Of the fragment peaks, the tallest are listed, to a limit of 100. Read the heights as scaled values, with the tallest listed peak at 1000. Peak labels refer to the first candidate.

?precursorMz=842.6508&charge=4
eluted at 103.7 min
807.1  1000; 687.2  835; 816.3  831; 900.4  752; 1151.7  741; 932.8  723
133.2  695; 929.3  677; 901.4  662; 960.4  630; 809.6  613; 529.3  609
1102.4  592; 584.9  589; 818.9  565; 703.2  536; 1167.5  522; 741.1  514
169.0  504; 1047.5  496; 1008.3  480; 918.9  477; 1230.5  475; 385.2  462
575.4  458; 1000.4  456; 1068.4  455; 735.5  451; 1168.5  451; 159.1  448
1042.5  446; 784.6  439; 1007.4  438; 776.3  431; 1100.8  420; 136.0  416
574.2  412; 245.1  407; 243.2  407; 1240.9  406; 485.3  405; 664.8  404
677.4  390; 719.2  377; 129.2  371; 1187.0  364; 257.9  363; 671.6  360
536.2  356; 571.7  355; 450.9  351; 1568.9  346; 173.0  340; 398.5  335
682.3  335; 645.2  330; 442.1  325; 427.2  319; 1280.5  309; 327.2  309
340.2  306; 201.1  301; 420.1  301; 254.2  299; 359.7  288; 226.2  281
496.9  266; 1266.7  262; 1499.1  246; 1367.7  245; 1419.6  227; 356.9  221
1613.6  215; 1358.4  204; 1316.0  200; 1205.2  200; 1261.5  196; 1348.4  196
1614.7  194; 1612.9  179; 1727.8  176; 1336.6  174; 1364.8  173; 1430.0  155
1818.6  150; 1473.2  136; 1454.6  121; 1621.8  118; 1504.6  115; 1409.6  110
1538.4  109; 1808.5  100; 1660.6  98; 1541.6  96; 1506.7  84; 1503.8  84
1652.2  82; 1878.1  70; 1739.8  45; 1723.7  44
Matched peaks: y15++ 807.1, b8 900.4, y17++ 929.3, y10 or b11 1167.5, y19++ 1008.3, b10 1068.4, W immonium 159.1, b21++ or y20++ 1100.8, Y immonium 136.0, b5 574.2, b12++ 677.4, b8++ 450.9, b4 427.2, y12 1367.7, y29++ 1613.6, b12-NH3 1336.6, b29-H2O++ 1538.4, y14 1541.6
Best candidate: AAHFFPDNPAVWASLMAACEAENTASYLNKK, high
Modifications: none | Intensity explained: 21% | Cleavages seen: 10 of 30 | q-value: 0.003 | Neutral mass: 3366.574 Da | Residues the ladder does not order: H3-F4, P6-N8, P9-A10, V11-W12, A13-S14, L15-M16, A18-C19, E20-K31

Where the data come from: The sample analysed here came from Xenopus laevis. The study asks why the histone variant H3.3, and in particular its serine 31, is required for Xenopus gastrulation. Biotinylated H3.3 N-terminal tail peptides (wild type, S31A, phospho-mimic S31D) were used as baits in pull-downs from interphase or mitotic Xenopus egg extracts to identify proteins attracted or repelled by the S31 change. The sample: material: egg extract; extract: biotinylated H3.3 N-terminal tail peptide pull-down, streptavidin beads. Protease for the digest: trypsin. Spectra were acquired by HCD fragmentation; the instrument was Orbitrap Fusion. Expect fragment mass errors of up to 0.5 m/z.